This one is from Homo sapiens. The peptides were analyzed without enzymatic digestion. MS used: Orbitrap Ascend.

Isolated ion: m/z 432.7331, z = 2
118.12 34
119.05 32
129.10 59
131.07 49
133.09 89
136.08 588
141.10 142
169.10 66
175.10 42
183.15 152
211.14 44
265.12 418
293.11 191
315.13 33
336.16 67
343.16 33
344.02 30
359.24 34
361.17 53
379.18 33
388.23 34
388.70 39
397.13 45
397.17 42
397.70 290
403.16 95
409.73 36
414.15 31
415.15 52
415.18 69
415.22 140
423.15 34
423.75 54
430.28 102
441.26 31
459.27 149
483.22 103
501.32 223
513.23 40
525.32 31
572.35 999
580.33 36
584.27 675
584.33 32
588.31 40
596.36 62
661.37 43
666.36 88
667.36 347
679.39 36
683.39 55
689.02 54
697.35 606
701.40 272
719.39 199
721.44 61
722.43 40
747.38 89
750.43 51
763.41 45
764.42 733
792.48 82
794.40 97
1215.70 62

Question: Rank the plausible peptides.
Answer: YEAAAARI
Confidence in the match: very strong, 99%

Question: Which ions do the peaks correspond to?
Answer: 359.24 -> y3+, 430.28 -> y4+, 501.32 -> y5+, 572.35 -> y6+, 701.40 -> y7+, 293.11 -> b2+, 683.39 -> y7-H2O+, 265.12 -> a2+, 336.16 -> a3+, 136.08 -> Imm-Y

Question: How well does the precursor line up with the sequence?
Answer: Calc. m/z 432.7323, error +1.8 ppm.

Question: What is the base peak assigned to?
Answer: The signal at m/z 572.35 is annotated y6+: the last 6 residues (AAAARI), charge 1+.

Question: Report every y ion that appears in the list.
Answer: y3, y4, y5, y6 and y7.